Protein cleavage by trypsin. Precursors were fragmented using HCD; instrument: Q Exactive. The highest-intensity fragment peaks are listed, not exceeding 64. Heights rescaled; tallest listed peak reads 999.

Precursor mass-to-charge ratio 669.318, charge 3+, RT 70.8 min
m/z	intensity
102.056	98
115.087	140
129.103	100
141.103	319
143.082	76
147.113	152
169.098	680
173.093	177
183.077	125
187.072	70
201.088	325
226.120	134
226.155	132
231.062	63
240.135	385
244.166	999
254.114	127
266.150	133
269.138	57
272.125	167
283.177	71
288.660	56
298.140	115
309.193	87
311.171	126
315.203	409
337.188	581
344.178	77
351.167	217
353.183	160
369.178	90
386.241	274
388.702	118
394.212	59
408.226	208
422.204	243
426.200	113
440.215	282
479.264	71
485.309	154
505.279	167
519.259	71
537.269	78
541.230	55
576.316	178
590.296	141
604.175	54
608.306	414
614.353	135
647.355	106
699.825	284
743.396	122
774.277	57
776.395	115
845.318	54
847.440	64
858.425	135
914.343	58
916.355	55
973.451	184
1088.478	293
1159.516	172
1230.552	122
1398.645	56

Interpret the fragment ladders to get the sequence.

The 3+ precursor ion, m/z 669.318, has neutral mass 2004.932 Da.

y ladder, starting at 19.018 for water plus a proton, read from the C-terminus:
y1 147.113: +128.095 = K
y2 244.166: +97.053 = P
y3 315.203: +71.037 = A
y4 386.241: +71.038 = A
y5 485.309: +99.068 = V
y6 614.353: +129.044 = E
y7 743.396: +129.043 = E
y8 858.425: +115.029 = D
y9 973.451: +115.026 = D
y10 1088.478: +115.027 = D
y11 1159.516: +71.038 = A
y12 1230.552: +71.036 = A
y14 1398.645: +168.093 = a gap consistent with A + P
From: last y ion; to: whole peptide (MH+); difference: 607.29 = a gap that this step does not resolve

b fragments, read from the N-terminus, starting with one proton (1.007):
b2 201.088: +200.081 = a gap consistent with A + E
b3 272.125: +71.037 = A
b4 369.178: +97.053 = P
b5 440.215: +71.037 = A
b6 537.269: +97.054 = P
b7 608.306: +71.037 = A
b9 776.395: +168.089 = a gap consistent with A + P
b10 847.440: +71.045 = A

Together the steps give [gap 200.081]APAPA[gap 168.089]AADDDEEVAAPK, with each open stretch written as its mass.

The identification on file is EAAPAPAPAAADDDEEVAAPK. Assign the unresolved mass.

The gap of 200.081 is EA, calculated 200.080.
The gap of 168.089 is PA, calculated 168.090.
Total: 2004.928 Da calculated, 2004.932 Da from the precursor.

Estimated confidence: high, 99%
Peak assignments: 147.113: y1 | 244.166: y2 | 315.203: y3 | 386.241: y4 | 485.309: y5 | 614.353: y6 | 743.396: y7 | 858.425: y8 | 973.451: y9 | 1088.478: y10 | 1159.516: y11 | 1230.552: y12 | 1398.645: y14 | 699.825: y14++ | 201.088: b2 | 272.125: b3 | 369.178: b4 | 440.215: b5 | 537.269: b6 | 608.306: b7 | 776.395: b9 | 847.440: b10 | 129.103: y1-H2O | 226.155: y2-H2O | 183.077: b2-H2O | 254.114: b3-H2O | 351.167: b4-H2O | 422.204: b5-H2O | 519.259: b6-H2O | 590.296: b7-H2O | 102.056: a1 | 173.093: a2 | 115.087: internal AA-CO | 141.103: internal AP-CO | 143.082: internal AA | 169.098: internal AP | 187.072: internal AD | 231.062: internal DD | 240.135: internal AAP | 266.150: internal PAP | 311.171: internal AAPA | 337.188: internal APAP | 408.226: internal PAPAA | 426.200: internal PAAAD | 479.264: internal PAPAAA | 505.279: internal PAPAPA | 541.230: internal PAAADD